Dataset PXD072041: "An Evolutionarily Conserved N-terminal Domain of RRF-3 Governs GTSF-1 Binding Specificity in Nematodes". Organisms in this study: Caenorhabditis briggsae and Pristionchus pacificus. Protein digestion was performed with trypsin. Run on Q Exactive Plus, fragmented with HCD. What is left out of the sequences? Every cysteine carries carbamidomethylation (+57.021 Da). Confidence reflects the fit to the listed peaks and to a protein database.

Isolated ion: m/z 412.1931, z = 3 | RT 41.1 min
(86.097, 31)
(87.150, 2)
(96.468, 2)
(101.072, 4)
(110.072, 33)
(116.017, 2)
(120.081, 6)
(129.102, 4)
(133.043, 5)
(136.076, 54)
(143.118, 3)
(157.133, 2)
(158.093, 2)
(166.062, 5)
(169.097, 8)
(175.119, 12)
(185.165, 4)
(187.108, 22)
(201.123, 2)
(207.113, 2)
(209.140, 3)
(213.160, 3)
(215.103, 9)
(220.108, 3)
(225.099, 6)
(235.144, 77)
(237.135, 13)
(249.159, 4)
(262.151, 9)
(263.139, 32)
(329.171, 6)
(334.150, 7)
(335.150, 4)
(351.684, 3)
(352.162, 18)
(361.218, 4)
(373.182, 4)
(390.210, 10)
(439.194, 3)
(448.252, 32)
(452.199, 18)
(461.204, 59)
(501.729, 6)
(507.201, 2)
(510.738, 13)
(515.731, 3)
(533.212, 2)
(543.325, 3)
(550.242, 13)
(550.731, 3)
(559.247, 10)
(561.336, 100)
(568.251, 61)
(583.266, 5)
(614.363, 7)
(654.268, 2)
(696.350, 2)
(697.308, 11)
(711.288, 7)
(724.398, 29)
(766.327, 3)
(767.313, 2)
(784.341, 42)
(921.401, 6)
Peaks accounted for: y1 +R = 175.119, y2 +S = 262.151, y3 +Q = 390.210, y4 +C = 550.242, y5 +F = 697.308, y6 +S = 784.341, y7 +H = 921.401, y7 2+ = 461.204, y8 2+ +V = 510.738, y9 2+ +D = 568.251, b2 +VD = 215.103, y1-NH3 = 158.093, y3-NH3 = 373.182, y4-NH3 = 533.212, y6-H2O = 766.327, y6-NH3 = 767.313, y7-H2O 2+ = 452.199, y8-H2O 2+ = 501.729, y9-H2O 2+ = 559.247, a2 = 187.108, VH-CO internal = 209.140, HS internal = 225.099, VH internal = 237.135, DVH internal = 352.162, DVHS internal = 439.194, Q immonium = 101.072, H immonium = 110.072, F immonium = 120.081, C(cam) immonium = 133.043
Candidate: VDVHSFCQSR [0.99]
PTMs: only the fixed ones
Molecular formula: C51H79N17O17S
Protein match: UTP--glucose-1-phosphate uridylyltransferase (WBGene00098047, A0A2A6CD55)
Position in protein: 186-195
Taxon: Pristionchus pacificus
Measured neutral mass: 1233.557 Da
Order not fixed by the main ion series: none
Probably mixed in: VYLSSVR [z=2] - b2 = 263.139, y3 = 361.218, y4 = 448.252, y5 = 561.336, y6 = 724.398